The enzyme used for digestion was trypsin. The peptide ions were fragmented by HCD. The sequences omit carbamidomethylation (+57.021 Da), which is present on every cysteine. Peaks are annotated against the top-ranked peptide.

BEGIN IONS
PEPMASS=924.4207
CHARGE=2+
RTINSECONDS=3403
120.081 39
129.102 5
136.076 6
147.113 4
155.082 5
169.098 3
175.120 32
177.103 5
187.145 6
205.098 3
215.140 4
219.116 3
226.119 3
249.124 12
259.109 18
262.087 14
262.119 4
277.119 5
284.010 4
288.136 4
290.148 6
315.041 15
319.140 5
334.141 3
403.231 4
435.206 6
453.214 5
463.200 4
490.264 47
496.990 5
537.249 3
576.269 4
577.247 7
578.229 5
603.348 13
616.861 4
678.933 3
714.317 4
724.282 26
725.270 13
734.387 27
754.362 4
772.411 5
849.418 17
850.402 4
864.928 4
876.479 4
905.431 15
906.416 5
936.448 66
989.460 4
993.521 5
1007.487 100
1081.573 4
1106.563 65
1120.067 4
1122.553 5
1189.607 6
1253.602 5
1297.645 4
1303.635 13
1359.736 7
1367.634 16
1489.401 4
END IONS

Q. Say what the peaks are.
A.
| m/z | ion |
|---|---|
| 175.120 | y1 |
| 290.148 | y2 |
| 403.231 | y3 |
| 490.264 | y4 |
| 603.348 | y5 |
| 734.387 | y6 |
| 849.418 | y7 |
| 936.448 | y8 |
| 1007.487 | y9 |
| 1106.563 | y10 |
| 1253.602 | y11 |
| 1367.634 | y12 |
| 277.119 | b2 |
| 334.141 | b3 |
| 1303.635 | y12-CH4SO |
| 259.109 | b2-H2O |
| 463.200 | b4-H2O |
| 577.247 | b5-H2O |
| 578.229 | b5-NH3 |
| 724.282 | b6-H2O |
| 249.124 | a2 |
| 177.103 | internal FG-CO |
| 205.098 | internal FG |
| 262.087 | internal NM[+15.9949] |
| 262.119 | internal FN |
| 319.140 | internal GFN |
| 120.081 | immonium F |

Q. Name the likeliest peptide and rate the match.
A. EFGFNM[+15.9949]VASDMISLDR (0.99)

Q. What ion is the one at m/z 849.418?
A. At m/z 849.418 the ion is y7, which denotes the last 7 residues (DMISLDR), charge 1+.

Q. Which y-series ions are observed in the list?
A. y1, y2, y3, y4, y5, y6, y7, y8, y9, y10, y11 and y12.